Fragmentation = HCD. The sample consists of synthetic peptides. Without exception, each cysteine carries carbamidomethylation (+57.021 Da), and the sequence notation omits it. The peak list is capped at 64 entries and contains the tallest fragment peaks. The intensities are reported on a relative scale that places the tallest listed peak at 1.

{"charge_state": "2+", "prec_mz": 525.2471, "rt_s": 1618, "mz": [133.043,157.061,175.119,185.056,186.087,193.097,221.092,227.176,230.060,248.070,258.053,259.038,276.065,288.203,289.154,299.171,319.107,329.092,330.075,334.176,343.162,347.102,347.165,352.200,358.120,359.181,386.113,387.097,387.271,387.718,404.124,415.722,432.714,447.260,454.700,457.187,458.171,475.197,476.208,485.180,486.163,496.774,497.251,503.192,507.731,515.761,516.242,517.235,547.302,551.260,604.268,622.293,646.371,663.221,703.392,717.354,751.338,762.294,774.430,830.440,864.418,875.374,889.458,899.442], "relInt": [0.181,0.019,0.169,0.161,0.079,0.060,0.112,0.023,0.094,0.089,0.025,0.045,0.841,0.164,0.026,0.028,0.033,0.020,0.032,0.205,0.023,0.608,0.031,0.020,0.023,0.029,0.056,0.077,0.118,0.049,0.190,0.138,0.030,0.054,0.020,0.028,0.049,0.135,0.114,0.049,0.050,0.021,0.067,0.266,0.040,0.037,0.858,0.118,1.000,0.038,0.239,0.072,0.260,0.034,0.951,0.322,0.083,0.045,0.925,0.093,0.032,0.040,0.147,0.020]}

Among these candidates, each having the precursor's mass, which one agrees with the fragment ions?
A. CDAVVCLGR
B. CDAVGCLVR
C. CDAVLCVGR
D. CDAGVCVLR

Candidate D, CDAGVCVLR.

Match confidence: very high, 99%
Interpreted peaks:
ion	m/z
y1	175.119
y2	288.203
y3	387.271
y4	547.302
y5	646.371
y6	703.392
y6(2+)	352.200
y7	774.430
y7(2+)	387.718
y8	889.458
b2	276.065
b3	347.102
b4	404.124
b5	503.192
b6	663.221
b7	762.294
b8	875.374
b2-18	258.053
b3-18	329.092
b4-18	386.113
b5-18	485.180
a1	133.043
a2	248.070
a3	319.107
a5	475.197
prec-18(2+)	516.242
int. DAGV	343.162
Probable second peptide in the scan: GYILQEDGR (2+), giving b2 221.092, b3 334.176, y3 347.165, b4 447.260, y4 476.208, y5 604.268, y6 717.354, y7 830.440